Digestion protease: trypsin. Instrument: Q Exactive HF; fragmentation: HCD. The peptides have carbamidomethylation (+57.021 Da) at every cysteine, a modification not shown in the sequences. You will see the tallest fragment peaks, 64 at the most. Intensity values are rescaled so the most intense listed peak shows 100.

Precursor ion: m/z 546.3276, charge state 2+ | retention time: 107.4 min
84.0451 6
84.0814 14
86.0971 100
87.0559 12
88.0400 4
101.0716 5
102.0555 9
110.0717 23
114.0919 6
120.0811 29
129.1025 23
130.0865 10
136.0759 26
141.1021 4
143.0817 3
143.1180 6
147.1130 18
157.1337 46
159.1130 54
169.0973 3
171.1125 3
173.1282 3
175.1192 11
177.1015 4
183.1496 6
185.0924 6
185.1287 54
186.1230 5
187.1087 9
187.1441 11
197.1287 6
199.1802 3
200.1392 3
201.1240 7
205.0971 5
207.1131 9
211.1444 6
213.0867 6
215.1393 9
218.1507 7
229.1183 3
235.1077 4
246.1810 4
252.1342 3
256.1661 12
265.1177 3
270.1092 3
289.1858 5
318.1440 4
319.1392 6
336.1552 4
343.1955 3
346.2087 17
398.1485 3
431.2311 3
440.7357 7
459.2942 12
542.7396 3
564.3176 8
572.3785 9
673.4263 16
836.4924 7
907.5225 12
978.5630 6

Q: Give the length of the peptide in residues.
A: Residue count: 11.

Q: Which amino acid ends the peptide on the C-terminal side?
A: K, lysine.

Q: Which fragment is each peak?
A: {"84.0814": "K-NH3 immonium", "86.0971": "L/I immonium", "129.1025": "y1-H2O", "130.0865": "y1-NH3", "136.0759": "Y immonium", "143.0817": "internal AA", "143.1180": "internal LG-CO", "147.1130": "y1", "157.1337": "a2", "171.1125": "internal LG", "185.1287": "b2", "187.1441": "internal TL-CO", "197.1287": "internal TL-H2O", "200.1392": "y2-H2O", "201.1240": "y2-NH3", "207.1131": "internal AY-CO", "215.1393": "internal TL", "218.1507": "y2", "235.1077": "internal AY", "256.1661": "b3", "265.1177": "internal YT", "289.1858": "y3", "318.1440": "internal AYT-H2O", "336.1552": "internal AYT", "346.2087": "y4", "459.2942": "y5", "572.3785": "y6", "673.4263": "y7", "836.4924": "y8", "907.5225": "y9", "978.5630": "y10"}

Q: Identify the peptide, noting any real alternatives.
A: LAAYTLLGAAK
How sure: high, 99%
Not ruled out: none found

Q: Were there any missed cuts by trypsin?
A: No.

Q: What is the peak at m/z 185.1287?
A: That's b2 at m/z 185.1287, in other words the first 2 residues (LA), charge 1+.

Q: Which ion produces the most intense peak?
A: m/z 86.0971, ion L/I immonium, the immonium ion of leucine or isoleucine.